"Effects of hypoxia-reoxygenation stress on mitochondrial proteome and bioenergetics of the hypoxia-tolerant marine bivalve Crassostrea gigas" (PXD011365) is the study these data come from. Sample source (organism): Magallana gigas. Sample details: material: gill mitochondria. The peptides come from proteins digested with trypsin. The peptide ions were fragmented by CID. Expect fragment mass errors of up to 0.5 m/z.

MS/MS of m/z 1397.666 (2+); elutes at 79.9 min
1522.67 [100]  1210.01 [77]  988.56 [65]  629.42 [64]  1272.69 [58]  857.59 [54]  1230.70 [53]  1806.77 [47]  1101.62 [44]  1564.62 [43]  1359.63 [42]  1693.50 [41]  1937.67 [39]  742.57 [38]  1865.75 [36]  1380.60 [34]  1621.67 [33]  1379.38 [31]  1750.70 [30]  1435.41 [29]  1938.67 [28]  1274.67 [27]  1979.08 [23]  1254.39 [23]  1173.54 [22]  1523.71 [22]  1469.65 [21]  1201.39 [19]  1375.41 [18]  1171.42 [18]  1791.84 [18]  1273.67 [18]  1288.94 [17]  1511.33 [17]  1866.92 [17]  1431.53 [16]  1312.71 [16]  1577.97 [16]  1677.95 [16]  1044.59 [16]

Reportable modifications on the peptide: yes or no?
The answer is no.

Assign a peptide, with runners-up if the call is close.
FVEPLETLDEVYEEIMDLLEDPR - 99%

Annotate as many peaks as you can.
1522.67 y12
1210.01 y20++
988.56 y8
629.42 y5
1272.69 b11
857.59 y7
1230.70 y10
1806.77 b15
1101.62 y9
1564.62 b13
1359.63 y11
1937.67 b16
742.57 y6
1865.75 y15
1621.67 y13
1750.70 y14
1938.67 b16 M+1
1274.67 y21++
1979.08 y16
1173.54 b10
1523.71 y12 M+1
1273.67 b11 M+1
1866.92 y15 M+1
1044.59 b9

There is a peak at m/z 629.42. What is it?
The ion observed at m/z 629.42 is y5. It represents the last 5 residues (LEDPR), charge 1+.

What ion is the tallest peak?
The peak at m/z 1522.67 comes from y12, that is, the last 12 residues (YEEIMDLLEDPR), charge 1+.

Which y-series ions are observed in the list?
y5, y6, y7, y8, y9, y10, y11, y12, y13, y14, y15, y16, y20 and y21.

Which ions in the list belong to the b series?
b9, b10, b11, b13, b15 and b16.